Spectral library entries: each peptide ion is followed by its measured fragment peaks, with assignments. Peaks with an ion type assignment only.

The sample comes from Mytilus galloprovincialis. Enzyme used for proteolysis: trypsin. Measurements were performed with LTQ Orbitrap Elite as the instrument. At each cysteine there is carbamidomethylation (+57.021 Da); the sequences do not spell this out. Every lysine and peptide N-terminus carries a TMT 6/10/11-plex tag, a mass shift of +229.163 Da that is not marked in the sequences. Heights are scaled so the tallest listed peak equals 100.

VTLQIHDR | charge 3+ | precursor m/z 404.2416
<peaks>
230.170 | 100 <whole tag>
430.286 | 93 <b2>
110.071 | 62 <imm. H>
329.239 | 59 <b1>
427.204 | 56 <y3>
543.371 | 48 <b3>
175.119 | 42 <y1>
540.288 | 32 <y4>
301.243 | 26 <a1>
101.070 | 20 <imm. Q>
290.146 | 18 <y2>
671.428 | 16 <b4>
410.178 | 16 <y3-NH3>
668.347 | 15 <y5>
412.276 | 13 <b2-H2O>
515.376 | 12 <a3>
651.319 | 11 <y5-NH3>
253.093 | 9 <int. HD>
251.150 | 7 <int. IH>
402.291 | 7 <a2>
525.358 | 6 <b3-H2O>
643.431 | 5 <a4>
523.261 | 5 <y4-NH3>
</peaks>
Assignment confidence: very strong

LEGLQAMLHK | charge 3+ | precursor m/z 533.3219
<peaks>
770.461 | 100 <b5>
642.402 | 99 <b4>
376.276 | 87 <y1>
841.499 | 81 <b6>
513.334 | 78 <y2>
529.319 | 73 <b3>
110.071 | 47 <imm. H>
230.170 | 43 <whole tag>
626.417 | 38 <y3>
614.407 | 31 <a4>
101.071 | 31 <imm. Q>
972.544 | 25 <b7>
104.053 | 18 <imm. M>
472.298 | 14 <b2>
757.458 | 14 <y4>
742.467 | 14 <a5>
813.504 | 11 <a6>
315.260 | 10 <a1>
828.495 | 8 <y5>
343.255 | 7 <b1>
824.470 | 5 <b6-NH3>
359.250 | 5 <y1-NH3>
251.150 | 4 <int. LH>
</peaks>
Assignment confidence: very strong